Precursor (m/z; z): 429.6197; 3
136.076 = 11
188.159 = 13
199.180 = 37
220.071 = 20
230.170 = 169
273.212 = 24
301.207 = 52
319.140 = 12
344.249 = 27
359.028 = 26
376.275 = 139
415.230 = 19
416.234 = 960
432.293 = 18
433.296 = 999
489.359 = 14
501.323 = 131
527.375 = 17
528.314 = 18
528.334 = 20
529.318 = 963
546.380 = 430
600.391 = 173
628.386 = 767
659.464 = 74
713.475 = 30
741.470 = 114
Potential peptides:
- (+229.16)-ADLVILGK(+229.16) (prob. 99%)
Modified residues: a TMT 6/10/11-plex tag on the N-terminus and a TMT 6/10/11-plex tag on K8; Elemental formula: C54[13C]8H109N11[15N]2O15; Protein: Electron transfer flavoprotein subunit beta (Etfb, Q8MR58); Position in protein: 116-123; Observed mass: 1285.837 Da
Peak assignments:
136.076 = 11 (?)
188.159 = 13 (?)
199.180 = 37 (?)
220.071 = 20 (?)
230.170 = 169 (cleaved tag)
273.212 = 24 (a1)
301.207 = 52 (b1)
319.140 = 12 (?)
344.249 = 27 (?)
359.028 = 26 (?)
376.275 = 139 (y1)
415.230 = 19 (?)
416.234 = 960 (b2)
432.293 = 18 (?)
433.296 = 999 (y2)
489.359 = 14 (?)
501.323 = 131 (a3)
527.375 = 17 (?)
528.314 = 18 (?)
528.334 = 20 (?)
529.318 = 963 (b3)
546.380 = 430 (y3)
600.391 = 173 (a4)
628.386 = 767 (b4)
659.464 = 74 (y4)
713.475 = 30 (a5)
741.470 = 114 (b5)

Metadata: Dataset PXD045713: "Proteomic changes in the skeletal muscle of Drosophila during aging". Biological source: Drosophila melanogaster. Recorded for this sample: run type: fraction series; strain: w1118; material: thorax (skeletal muscle), male; mixed conditions: age 1 week and 8 weeks; fraction: 2. Digestion was done with trypsin. Instrument used: Orbitrap Fusion. Fragmentation used: HCD.